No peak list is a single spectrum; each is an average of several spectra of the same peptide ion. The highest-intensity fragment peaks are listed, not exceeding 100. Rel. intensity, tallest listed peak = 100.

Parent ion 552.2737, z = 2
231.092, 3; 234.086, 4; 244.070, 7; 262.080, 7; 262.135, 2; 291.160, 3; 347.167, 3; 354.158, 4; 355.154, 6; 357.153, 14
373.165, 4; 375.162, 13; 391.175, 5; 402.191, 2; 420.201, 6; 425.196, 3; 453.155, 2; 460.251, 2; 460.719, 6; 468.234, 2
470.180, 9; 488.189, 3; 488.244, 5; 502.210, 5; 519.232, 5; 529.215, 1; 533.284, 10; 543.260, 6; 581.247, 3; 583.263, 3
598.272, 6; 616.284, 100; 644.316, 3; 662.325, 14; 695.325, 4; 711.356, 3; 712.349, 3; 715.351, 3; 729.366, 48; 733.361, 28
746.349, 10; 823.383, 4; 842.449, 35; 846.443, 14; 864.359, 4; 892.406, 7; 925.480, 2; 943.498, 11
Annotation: 234.09 (a2), 244.07 (b2-18), 262.08 (b2), 262.14 (y2), 347.17 (a3), 355.15 (int PQE), 357.15 (b3-18), 373.17 (y3-18), 375.16 (b3), 391.18 (y3), 460.25 (a4), 468.23 (int LPQE), 470.18 (int PQED), 488.24 (b4), 502.21 (y4-17), 519.23 (y4), 543.26 (precursor-18^2), 598.27 (y5-18), 616.28 (y5), 711.36 (y6-18), 712.35 (y6-18 M+1), 729.37 (y6), 842.45 (y7), 925.48 (y8-18), 943.50 (y8)
Hits:
- C[Carbamidomethyl]TILPQEDK (99%)
PTMs: carbamidomethylation on C1
Share of listed intensity explained: 69%
Bonds covered: 7 of 8
Residues the ladder does not order: D8-K9

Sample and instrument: Species of origin: Zea mays. The data were collected using CID fragmentation.